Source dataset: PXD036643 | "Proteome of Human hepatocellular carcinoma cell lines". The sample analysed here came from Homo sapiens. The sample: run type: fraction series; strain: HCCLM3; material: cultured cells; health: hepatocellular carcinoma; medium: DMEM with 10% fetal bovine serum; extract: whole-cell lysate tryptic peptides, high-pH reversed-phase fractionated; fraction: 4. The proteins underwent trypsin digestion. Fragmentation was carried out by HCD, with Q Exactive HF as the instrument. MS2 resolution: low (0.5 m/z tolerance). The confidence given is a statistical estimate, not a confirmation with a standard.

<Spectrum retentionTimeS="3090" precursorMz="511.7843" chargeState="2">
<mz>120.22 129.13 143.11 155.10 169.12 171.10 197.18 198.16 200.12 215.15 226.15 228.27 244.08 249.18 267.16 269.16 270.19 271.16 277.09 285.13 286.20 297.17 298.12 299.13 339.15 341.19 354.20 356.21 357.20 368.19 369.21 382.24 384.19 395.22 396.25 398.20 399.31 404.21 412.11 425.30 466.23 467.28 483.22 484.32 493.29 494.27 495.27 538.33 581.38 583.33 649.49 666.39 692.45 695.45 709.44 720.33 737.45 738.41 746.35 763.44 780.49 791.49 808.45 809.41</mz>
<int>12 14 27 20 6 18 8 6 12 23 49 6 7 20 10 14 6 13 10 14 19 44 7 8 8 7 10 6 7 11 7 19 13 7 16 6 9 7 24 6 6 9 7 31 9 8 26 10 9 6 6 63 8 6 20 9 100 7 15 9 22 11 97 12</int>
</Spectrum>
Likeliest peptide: LTAAQALTHP (0.99)
Modifications: none
Theoretical neutral mass: 1021.5556 Da
Mass error: -1.6 ppm
Explained intensity: 36%
Cleavages seen: 6 of 9
From protein: Mitogen-activated protein kinase 13 (MAPK13, O15264)
Protein positions: 297-306
Precursor neutral mass: 1021.554 Da
Cleavage: one end was not made by the enzyme
Order not fixed by the main ion series: L1-T2, T8-P10
Assignments:
m/z 197.18: b2-H2O
m/z 215.15: b2
m/z 286.20: b3
m/z 339.15: b4-H2O
m/z 354.20: y3
m/z 357.20: b4
m/z 467.28: y4
m/z 538.33: y5
m/z 666.39: y6
m/z 737.45: y7
m/z 738.41: y7 iso1
m/z 808.45: y8
m/z 809.41: y8 iso1